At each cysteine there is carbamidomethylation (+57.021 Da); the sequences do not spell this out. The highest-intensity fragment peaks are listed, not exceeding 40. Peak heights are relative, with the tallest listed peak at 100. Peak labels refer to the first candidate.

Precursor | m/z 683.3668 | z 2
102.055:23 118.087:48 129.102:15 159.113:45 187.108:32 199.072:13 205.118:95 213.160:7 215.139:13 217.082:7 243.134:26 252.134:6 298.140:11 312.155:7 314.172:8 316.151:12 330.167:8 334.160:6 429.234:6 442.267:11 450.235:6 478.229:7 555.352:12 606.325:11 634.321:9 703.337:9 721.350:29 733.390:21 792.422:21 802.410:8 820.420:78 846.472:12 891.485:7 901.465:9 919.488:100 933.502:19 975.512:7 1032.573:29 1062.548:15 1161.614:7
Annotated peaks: 118.087: y_1 +V, 205.118: y_2 +S, 334.160: y_3 +E, 187.108: b_2 +VS, 478.229: b_5 +SGF, 606.325: b_6 +K, 721.350: b_7 +D, 820.420: b_8 +V, 919.488: b_9 +V, 1032.573: b_10 +L, 1161.614: b_11 +E, 316.151: y_3-H2O, 429.234: y_4-H2O, 703.337: b_7-H2O, 802.410: b_8-H2O, 159.113: a_2, 450.235: a_5, 792.422: a_8, 199.072: int ES-H2O, 213.160: int VL, 215.139: int LE-CO, 217.082: int ES, 243.134: int LE, 312.155: int LES-H2O, 314.172: int DVV, 330.167: int LES, 442.267: int KDVV, 102.055: immonium E
Suggested sequence: VSSGFKDVVLESV
Conf.: very strong, 99%
Chemical formula: C61H100N14O21 | Error: +0.2 ppm | Bonds covered: 9 of 12 | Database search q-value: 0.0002 | Taxon: Candida albicans | Residues whose order the peaks leave open: V1-S2, S3-F5

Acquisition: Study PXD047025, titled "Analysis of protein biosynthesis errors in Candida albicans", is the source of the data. The sample derives from Candida albicans. Sample conditions: strain: T0; genotype: wild type; material: cells; medium: YPD; time: exponential phase (OD 1.0-1.5). For digestion, trypsin was used. The instrument in this experiment was Q Exactive.